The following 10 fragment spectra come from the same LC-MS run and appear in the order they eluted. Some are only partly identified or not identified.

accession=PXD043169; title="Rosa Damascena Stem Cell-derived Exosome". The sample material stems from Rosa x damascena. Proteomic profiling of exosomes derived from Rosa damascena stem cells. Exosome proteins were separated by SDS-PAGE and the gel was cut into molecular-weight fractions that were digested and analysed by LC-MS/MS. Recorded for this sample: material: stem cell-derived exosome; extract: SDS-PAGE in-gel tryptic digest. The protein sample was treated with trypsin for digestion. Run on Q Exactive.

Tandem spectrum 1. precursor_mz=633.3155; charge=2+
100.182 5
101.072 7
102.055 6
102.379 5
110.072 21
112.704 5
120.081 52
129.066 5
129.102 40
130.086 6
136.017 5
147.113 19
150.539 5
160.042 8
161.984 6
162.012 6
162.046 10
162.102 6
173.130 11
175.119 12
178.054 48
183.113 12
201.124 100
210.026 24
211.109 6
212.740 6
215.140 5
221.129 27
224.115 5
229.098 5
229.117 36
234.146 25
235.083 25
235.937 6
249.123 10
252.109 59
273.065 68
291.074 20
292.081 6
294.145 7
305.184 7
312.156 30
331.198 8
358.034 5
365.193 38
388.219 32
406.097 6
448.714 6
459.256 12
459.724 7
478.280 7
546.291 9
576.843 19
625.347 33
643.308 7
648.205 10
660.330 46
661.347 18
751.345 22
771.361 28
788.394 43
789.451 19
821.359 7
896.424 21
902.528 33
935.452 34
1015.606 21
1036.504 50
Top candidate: EVTFQNSAGPSK isolated at M+1 - 99%
Calculated monoisotopic mass: 1263.6095 Da
Bond coverage: 10 of 11
Neutral mass: 1264.616 Da (M+1 peak)
Fragment assignments:
* 101.072 = imm(Q)
* 102.055 = a1
* 120.081 = imm(F)
* 129.066 = int. AG
* 129.102 = y1-18
* 130.086 = y1-17
* 147.113 = y1
* 201.124 = a2
* 211.109 = b2-18
* 221.129 = int. TF-28
* 229.117 = b2
* 234.146 = y2
* 249.123 = int. TF
* 312.156 = b3-18
* 331.198 = y3
* 388.219 = y4
* 459.256 = y5
* 459.724 = y9-17(2+)
* 546.291 = y6
* 643.308 = y7-17
* 660.330 = y7
* 771.361 = y8-17
* 788.394 = y8
* 935.452 = y9
* 1036.504 = y10

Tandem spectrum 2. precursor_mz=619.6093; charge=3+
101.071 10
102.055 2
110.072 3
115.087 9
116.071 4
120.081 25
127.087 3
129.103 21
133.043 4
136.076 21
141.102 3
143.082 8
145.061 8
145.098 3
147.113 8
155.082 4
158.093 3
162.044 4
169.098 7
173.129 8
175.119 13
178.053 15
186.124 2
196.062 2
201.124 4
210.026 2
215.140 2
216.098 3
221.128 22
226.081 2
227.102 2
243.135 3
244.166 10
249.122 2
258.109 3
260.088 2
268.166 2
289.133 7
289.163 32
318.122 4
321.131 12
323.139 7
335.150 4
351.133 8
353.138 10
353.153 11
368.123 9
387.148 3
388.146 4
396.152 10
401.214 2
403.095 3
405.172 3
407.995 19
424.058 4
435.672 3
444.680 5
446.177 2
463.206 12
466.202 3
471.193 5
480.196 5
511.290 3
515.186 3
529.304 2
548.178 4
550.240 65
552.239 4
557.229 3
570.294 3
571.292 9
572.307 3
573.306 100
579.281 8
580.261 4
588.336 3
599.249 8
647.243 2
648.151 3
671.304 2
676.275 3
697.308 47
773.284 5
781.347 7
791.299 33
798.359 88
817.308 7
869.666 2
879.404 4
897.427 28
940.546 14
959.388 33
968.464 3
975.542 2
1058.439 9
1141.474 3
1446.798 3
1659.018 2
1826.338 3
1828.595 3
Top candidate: SGDQC[+57.0215]KDPAVTFSQC[+57.0215]R isolated at M+1 - 99%
Calculated monoisotopic mass: 1854.7989 Da
Bond coverage: 14 of 15
Neutral mass: 1855.806 Da (M+1 peak)
Fragment assignments:
* 101.071 = imm(Q)
* 120.081 = imm(F)
* 133.043 = imm(C(cam))
* 141.102 = int. PA-28
* 145.061 = b2
* 158.093 = y1-17
* 169.098 = int. PA
* 173.129 = int. VT-28
* 175.119 = y1
* 201.124 = int. VT
* 216.098 = int. SQ
* 221.128 = int. TF-28
* 249.122 = int. TF
* 260.088 = b3
* 268.166 = int. PAV
* 289.133 = int. C[+57.0215]K
* 318.122 = y2-17
* 335.150 = y2
* 387.148 = b7-18(2+)
* 388.146 = b4
* 396.152 = b7(2+)
* 435.672 = b8-18(2+)
* 444.680 = b8(2+)
* 446.177 = y3-17
* 463.206 = y3
* 471.193 = b9-18(2+)
* 480.196 = b9(2+)
* 548.178 = b5
* 550.240 = y4
* 580.261 = b11(2+)
* 676.275 = b6
* 697.308 = y5
* 773.284 = b7-18
* 791.299 = b7
* 798.359 = y6
* 879.404 = y7-18
* 897.427 = y7
* 959.388 = b9
* 968.464 = y8

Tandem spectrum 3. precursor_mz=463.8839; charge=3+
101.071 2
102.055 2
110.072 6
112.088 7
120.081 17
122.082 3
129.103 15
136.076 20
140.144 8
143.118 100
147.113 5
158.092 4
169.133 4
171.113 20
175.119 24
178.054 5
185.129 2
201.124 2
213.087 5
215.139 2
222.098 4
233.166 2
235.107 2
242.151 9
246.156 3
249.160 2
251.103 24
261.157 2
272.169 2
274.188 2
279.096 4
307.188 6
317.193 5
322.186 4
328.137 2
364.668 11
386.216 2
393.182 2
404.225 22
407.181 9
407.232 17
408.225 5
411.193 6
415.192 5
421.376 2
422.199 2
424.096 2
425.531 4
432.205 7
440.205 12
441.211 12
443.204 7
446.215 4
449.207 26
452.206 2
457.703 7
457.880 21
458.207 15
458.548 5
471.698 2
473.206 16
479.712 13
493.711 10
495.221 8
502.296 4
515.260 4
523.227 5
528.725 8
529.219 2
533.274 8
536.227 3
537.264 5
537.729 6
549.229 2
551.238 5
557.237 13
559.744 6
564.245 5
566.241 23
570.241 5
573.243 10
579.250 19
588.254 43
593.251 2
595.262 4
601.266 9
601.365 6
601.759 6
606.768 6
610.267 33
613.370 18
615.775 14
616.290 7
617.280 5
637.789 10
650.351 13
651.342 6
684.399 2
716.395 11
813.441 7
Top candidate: AVTEAFVTESAAR plus a potassium ion in place of a proton (+37.956 Da), site not determined - 90%
Neutral mass: 1388.630 Da
Fragment assignments:
* 102.055 = imm(E)
* 112.088 = imm(R-17)
* 120.081 = imm(F)
* 143.118 = a2
* 158.092 = y1-17
* 171.113 = b2
* 175.119 = y1
* 246.156 = y2
* 317.193 = y3
* 386.216 = y4-18
* 404.225 = y4
* 407.181 = y11(3+)
* 440.205 = y12(3+)
* 457.880 = p-18(3+)
* 458.207 = p-17(3+)
* 495.221 = y9(2+)
* 551.238 = y10-17(2+)
* 559.744 = y10(2+)
* 601.266 = y11-18(2+)
* 601.759 = y11-17(2+)
* 610.267 = y11(2+)

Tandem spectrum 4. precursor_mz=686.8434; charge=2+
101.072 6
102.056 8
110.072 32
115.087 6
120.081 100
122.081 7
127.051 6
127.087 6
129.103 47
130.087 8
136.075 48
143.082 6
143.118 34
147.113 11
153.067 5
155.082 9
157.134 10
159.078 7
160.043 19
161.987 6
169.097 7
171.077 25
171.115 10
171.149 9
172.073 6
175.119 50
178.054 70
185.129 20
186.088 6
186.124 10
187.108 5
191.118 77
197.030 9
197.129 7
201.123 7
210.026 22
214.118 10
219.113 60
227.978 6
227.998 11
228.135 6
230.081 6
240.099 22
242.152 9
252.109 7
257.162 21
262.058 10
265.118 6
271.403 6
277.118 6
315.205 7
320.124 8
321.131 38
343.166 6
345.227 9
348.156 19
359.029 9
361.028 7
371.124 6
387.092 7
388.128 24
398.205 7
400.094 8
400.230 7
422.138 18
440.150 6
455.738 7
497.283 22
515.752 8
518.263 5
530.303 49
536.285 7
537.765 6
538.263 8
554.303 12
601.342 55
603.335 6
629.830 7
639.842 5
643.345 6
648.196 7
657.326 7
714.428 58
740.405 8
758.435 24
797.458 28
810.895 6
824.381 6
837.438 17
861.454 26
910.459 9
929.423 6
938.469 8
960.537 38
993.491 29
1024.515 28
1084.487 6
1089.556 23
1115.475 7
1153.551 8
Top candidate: AFEYM[+15.9949]LAGQGIR isolated at M+1 - 99%
Calculated monoisotopic mass: 1370.6653 Da
Bond coverage: 9 of 11
Neutral mass: 1371.672 Da (M+1 peak)
Fragment assignments:
* 101.072 = imm(Q)
* 102.056 = imm(E)
* 120.081 = imm(F)
* 136.075 = imm(Y)
* 175.119 = y1
* 191.118 = a2
* 219.113 = b2
* 242.152 = int. LAG
* 345.227 = y3
* 348.156 = b3
* 422.138 = int. EYM[+15.9949]-18
* 440.150 = int. EYM[+15.9949]
* 530.303 = y5
* 601.342 = y6
* 714.428 = y7
* 797.458 = y8-64
* 824.381 = b7-18
* 861.454 = y8
* 1024.515 = y9
* 1084.487 = b10
* 1153.551 = y10

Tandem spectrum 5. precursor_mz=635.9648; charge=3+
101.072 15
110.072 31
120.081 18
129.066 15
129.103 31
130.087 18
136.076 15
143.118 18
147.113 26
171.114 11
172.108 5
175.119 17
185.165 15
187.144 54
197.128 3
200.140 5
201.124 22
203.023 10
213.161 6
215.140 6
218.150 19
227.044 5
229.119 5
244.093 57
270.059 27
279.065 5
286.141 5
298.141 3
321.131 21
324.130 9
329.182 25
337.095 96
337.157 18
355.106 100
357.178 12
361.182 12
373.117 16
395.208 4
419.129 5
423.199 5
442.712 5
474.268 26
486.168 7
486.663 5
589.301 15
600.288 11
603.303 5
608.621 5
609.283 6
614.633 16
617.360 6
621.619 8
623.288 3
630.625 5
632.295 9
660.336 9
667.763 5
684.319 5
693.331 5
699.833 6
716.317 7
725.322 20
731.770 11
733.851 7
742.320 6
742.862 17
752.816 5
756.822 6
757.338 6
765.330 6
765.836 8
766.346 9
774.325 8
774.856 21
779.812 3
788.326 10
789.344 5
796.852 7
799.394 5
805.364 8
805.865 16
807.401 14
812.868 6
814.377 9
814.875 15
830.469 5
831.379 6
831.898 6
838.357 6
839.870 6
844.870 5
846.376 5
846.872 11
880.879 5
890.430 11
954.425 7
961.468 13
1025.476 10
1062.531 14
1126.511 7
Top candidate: TLNDM[+15.9949]RQEYEQLIAK, carrying a potassium ion in place of a proton (+37.956 Da) at an undetermined site - 40%
Neutral mass: 1904.873 Da
Fragment assignments:
* 101.072 = imm(Q)
* 129.103 = y1-18
* 130.087 = y1-17
* 136.076 = imm(Y)
* 147.113 = y1
* 187.144 = a2
* 197.128 = b2-18
* 200.140 = y2-18
* 201.124 = y2-17
* 215.140 = b2
* 218.150 = y2
* 329.182 = b3
* 361.182 = y6-18(2+)
* 442.712 = y7-18(2+)
* 614.633 = p-64(3+)
* 667.763 = b10(2+)
* 779.812 = b12-17(2+)
* 788.326 = b12(2+)
* 789.344 = y12(2+)
* 814.377 = y13-64(2+)
* 814.875 = y13-64(2+) 13C
* 844.870 = b13(2+)
* 846.376 = y13(2+)
* 846.872 = y13(2+) 13C

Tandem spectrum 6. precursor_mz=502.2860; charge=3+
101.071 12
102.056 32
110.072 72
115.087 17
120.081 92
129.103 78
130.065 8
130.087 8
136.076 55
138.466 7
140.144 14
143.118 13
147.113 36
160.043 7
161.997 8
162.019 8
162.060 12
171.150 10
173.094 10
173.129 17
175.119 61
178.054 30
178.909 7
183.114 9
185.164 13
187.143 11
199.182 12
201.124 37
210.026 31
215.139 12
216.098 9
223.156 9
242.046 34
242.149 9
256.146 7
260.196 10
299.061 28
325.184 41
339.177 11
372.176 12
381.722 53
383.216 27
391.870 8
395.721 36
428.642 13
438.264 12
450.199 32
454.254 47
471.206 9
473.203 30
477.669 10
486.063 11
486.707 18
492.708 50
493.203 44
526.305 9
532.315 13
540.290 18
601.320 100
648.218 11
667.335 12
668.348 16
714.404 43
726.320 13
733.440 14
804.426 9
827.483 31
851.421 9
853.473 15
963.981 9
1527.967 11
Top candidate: HKQPWLIFAAHR isolated at M+1 - 99%
Calculated monoisotopic mass: 1502.8259 Da
Bond coverage: 6 of 11
Neutral mass: 1503.836 Da (M+1 peak)
Fragment assignments:
* 101.071 = imm(Q)
* 110.072 = imm(H)
* 120.081 = imm(F)
* 175.119 = y1
* 339.177 = b5(2+)
* 383.216 = y3
* 395.721 = b6(2+)
* 454.254 = y4
* 540.290 = int. KQPW
* 601.320 = y5
* 714.404 = y6
* 827.483 = y7

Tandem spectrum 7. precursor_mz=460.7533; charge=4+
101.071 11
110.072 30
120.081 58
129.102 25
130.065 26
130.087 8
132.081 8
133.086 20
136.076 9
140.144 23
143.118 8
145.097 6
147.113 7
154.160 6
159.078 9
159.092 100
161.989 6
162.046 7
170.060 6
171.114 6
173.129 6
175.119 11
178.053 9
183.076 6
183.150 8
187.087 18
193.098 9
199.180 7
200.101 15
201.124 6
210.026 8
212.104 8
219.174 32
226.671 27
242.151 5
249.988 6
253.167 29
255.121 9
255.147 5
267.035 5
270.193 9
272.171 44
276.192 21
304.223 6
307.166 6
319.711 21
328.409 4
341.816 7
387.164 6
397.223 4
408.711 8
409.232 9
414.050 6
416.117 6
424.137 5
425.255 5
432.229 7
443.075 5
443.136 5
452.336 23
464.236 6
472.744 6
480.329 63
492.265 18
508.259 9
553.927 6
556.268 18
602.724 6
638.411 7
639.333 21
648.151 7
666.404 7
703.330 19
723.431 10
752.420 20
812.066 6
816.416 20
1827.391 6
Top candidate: IRPLWGTAQLFM[+15.9949]HPR isolated at M+1 - 99%
Calculated monoisotopic mass: 1837.9774 Da
Bond coverage: 13 of 14
Neutral mass: 1838.984 Da (M+1 peak)
Fragment assignments:
* 101.071 = imm(Q)
* 110.072 = imm(H)
* 120.081 = imm(F)
* 159.078 = int. GT
* 159.092 = imm(W)
* 175.119 = y1
* 200.101 = int. AQ
* 242.151 = int. QL
* 253.167 = b2-17
* 255.147 = y2-17
* 270.193 = b2
* 272.171 = y2
* 397.223 = int. PLW
* 408.711 = y6(2+)
* 409.232 = y3
* 432.229 = y14(4+)
* 452.336 = a4
* 464.236 = y7-17(2+)
* 472.744 = y7(2+)
* 480.329 = b4
* 492.265 = y4-64
* 508.259 = y8(2+)
* 556.268 = y4
* 638.411 = a5
* 639.333 = y5-64
* 666.404 = b5
* 703.330 = y5
* 723.431 = b6
* 752.420 = y6-64
* 816.416 = y6

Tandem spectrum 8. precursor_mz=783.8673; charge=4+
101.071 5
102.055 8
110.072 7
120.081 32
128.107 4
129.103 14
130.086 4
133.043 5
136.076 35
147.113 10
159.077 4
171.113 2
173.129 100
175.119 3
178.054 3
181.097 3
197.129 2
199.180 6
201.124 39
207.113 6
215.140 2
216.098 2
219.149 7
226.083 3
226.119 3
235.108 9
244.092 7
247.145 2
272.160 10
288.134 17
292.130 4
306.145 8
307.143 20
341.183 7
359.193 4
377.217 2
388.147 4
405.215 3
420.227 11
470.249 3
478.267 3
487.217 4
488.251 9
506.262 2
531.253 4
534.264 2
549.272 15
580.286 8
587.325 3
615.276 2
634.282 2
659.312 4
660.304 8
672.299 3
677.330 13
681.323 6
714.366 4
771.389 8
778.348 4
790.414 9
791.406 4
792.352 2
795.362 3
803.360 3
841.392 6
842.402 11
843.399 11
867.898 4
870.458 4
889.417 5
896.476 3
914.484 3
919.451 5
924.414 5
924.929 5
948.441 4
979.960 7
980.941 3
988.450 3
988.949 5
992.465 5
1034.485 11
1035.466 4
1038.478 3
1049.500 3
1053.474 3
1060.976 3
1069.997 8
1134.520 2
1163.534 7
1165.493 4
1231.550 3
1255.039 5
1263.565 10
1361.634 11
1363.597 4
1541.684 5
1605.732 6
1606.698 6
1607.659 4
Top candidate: SIASFVGSNEYQNKPM[+15.9949]PTEDELQELC[+57.0215]K isolated at M+2 - 75% / SIASFVGSNEYQNKP[+15.9949]MPTEDELQELC[+57.0215]K isolated at M+2 - 25%
Same sequence; the site is what is uncertain.
Neutral mass: 3131.440 Da (M+2 peak)
Fragment assignments for the leading candidate:
* 101.071 = imm(Q)
* 102.055 = imm(E)
* 120.081 = imm(F)
* 129.103 = y1-18
* 130.086 = y1-17
* 133.043 = imm(C(cam))
* 136.076 = imm(Y)
* 147.113 = y1
* 159.077 = int. AS
* 173.129 = a2
* 201.124 = b2
* 207.113 = int. SF-28
* 216.098 = int. NE-28
* 219.149 = int. FV-28
* 226.083 = int. NE-18
* 235.108 = int. SF
* 244.092 = int. NE
* 247.145 = int. FV
* 272.160 = b3
* 288.134 = int. ASF-18
* 292.130 = int. YQ
* 306.145 = int. ASF
* 307.143 = y2
* 341.183 = b4-18
* 359.193 = b4
* 388.147 = int. GSNE
* 405.215 = int. ASFV
* 420.227 = y3
* 478.267 = a5
* 488.251 = b5-18
* 506.262 = b5
* 531.253 = y4-18
* 549.272 = y4
* 587.325 = b6-18
* 659.312 = y16(3+)
* 660.304 = y5-17
* 677.330 = y5
* 681.323 = y11(2+)
* 790.414 = y6
* 803.360 = y13(2+)
* 919.451 = y7
* 924.929 = b17-18(2+)
* 979.960 = y16-17(2+)
* 988.450 = y16(2+)
* 988.949 = y16(2+) 13C
* 992.465 = b10
* 1034.485 = y8
* 1060.976 = y17-18(2+)
* 1069.997 = y17(2+)
* 1134.520 = y18(2+)
* 1163.534 = y9
* 1255.039 = y21-17(2+)
* 1263.565 = y21(2+)
* 1361.634 = y11
* 1605.732 = y13

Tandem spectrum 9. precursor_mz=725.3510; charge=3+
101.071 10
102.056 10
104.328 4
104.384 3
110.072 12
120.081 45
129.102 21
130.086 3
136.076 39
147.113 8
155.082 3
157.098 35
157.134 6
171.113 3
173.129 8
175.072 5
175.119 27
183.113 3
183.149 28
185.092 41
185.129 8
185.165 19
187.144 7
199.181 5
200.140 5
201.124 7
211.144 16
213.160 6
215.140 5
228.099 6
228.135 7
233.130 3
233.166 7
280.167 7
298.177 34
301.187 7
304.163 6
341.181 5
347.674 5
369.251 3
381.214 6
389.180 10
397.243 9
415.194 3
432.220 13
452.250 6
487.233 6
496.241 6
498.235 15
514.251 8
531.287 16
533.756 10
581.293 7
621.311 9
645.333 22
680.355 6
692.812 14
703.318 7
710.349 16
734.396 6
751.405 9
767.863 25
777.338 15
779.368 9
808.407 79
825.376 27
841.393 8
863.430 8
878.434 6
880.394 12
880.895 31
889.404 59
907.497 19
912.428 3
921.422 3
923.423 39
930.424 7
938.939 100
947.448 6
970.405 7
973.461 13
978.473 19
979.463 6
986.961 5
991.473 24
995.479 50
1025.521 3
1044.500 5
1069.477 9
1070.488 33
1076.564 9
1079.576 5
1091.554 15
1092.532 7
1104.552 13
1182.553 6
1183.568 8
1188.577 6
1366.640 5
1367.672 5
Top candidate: SPIVQDDITLFDYNVQER and a sodium ion in place of a proton (+21.982 Da), position not fixed by the fragments - 90%
Neutral mass: 2173.031 Da
Fragment assignments:
* 101.071 = imm(Q)
* 102.056 = imm(E)
* 120.081 = imm(F)
* 136.076 = imm(Y)
* 157.098 = a2
* 175.119 = y1
* 183.149 = int. PI-28
* 185.092 = b2
* 185.165 = int. IV-28
* 187.144 = int. IT-28
* 200.140 = int. VQ-28
* 211.144 = int. PI
* 213.160 = int. IV
* 215.140 = int. IT
* 228.135 = int. VQ
* 280.167 = b3-18
* 298.177 = b3
* 304.163 = y2
* 369.251 = a4
* 397.243 = b4
* 415.194 = y3-17
* 432.220 = y3
* 531.287 = y4
* 645.333 = y5
* 767.863 = y12(2+)
* 777.338 = b7
* 825.376 = y13(2+)
* 880.394 = y14-18(2+)
* 880.895 = y14-17(2+)
* 889.404 = y14(2+)
* 923.423 = y7
* 930.424 = y15-17(2+)
* 938.939 = y15(2+)
* 973.461 = b9-18
* 986.961 = y16-17(2+)
* 991.473 = b9
* 995.479 = y16(2+)
* 1070.488 = y8
* 1076.564 = a10
* 1104.552 = b10
* 1183.568 = y9
* 1366.640 = b12

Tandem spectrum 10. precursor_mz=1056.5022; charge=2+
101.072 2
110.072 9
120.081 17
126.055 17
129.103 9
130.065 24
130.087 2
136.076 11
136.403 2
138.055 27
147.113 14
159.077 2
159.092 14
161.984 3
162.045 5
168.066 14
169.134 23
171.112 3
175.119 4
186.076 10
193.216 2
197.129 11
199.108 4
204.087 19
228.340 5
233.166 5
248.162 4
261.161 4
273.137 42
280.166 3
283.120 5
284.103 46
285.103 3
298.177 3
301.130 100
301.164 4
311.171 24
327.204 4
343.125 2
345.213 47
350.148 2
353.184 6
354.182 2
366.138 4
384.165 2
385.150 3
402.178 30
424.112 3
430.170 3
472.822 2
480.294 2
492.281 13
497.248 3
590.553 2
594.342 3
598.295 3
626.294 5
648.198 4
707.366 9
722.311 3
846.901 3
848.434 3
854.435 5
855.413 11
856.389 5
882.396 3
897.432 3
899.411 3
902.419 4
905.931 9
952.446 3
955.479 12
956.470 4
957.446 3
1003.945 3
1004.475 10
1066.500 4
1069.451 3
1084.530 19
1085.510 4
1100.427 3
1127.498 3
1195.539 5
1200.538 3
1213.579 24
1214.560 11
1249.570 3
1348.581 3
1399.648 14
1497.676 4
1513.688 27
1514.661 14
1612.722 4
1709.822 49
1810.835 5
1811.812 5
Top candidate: NWTPVNWEETFNTFPTK isolated at M+1 - 99%
Calculated monoisotopic mass: 2109.9796 Da
Bond coverage: 13 of 16
Neutral mass: 2110.990 Da (M+1 peak)
Fragment assignments:
* 120.081 = imm(F)
* 129.103 = y1-18
* 130.087 = y1-17
* 147.113 = y1
* 159.092 = imm(W)
* 169.134 = int. PV-28
* 171.112 = int. TP-28
* 197.129 = int. PV
* 199.108 = int. TP
* 248.162 = y2
* 273.137 = a2
* 280.166 = int. TPV-18
* 283.120 = b2-18
* 284.103 = b2-17
* 298.177 = int. TPV
* 301.130 = b2
* 311.171 = int. PVN
* 327.204 = y3-18
* 345.213 = y3
* 384.165 = b3-18
* 385.150 = b3-17
* 402.178 = b3
* 430.170 = int. NWE
* 492.281 = y4
* 497.248 = int. PVNW
* 598.295 = b5
* 626.294 = int. PVNWE
* 707.366 = y6
* 846.901 = y14-17(2+)
* 854.435 = y7
* 855.413 = y14(2+)
* 897.432 = y15-17(2+)
* 905.931 = y15(2+)
* 955.479 = y8
* 1066.500 = y9-18
* 1084.530 = y9
* 1213.579 = y10
* 1399.648 = y11
* 1513.688 = y12
* 1709.822 = y14
* 1810.835 = y15